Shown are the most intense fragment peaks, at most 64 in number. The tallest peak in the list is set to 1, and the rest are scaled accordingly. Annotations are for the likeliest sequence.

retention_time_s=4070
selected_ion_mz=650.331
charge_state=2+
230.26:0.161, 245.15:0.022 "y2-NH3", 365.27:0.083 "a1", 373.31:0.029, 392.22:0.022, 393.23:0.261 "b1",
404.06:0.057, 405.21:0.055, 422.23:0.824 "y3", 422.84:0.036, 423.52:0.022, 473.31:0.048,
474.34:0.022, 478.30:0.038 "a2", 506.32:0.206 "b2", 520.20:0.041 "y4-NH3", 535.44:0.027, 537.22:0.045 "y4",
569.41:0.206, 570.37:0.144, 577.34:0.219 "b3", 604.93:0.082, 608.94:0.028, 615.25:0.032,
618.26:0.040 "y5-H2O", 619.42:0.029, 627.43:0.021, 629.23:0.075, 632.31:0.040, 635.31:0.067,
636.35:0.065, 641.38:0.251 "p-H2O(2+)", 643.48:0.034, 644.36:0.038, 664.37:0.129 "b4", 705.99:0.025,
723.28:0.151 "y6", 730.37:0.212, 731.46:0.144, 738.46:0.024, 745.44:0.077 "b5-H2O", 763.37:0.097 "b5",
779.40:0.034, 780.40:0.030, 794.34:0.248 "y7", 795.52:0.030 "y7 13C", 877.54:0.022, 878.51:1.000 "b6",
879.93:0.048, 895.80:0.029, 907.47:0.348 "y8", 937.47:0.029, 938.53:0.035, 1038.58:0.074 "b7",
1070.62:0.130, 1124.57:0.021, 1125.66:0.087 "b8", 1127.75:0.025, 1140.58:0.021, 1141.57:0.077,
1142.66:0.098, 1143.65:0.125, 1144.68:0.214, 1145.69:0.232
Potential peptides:
  [TMT6plex]-YLASVDC[Carbamidomethyl]SR, secure, 99%
Molecular formula: C52[13C]4H91N14[15N]O18S; Intensity explained: 59%; Cleavages seen: 8 of 8; Taxon: Paratrimastix pyriformis; Observed mass: 1298.647 Da

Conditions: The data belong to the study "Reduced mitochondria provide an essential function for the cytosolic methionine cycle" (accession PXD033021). The material is from Paratrimastix pyriformis. Conditions of this sample: material: cells; tmt channels: differential centrifugation subcellular fractions (LOPIT). Protease used: trypsin. The mass spectrometer used was Orbitrap Fusion, with CID as the fragmentation method. Expect fragment mass errors of up to 0.5 m/z.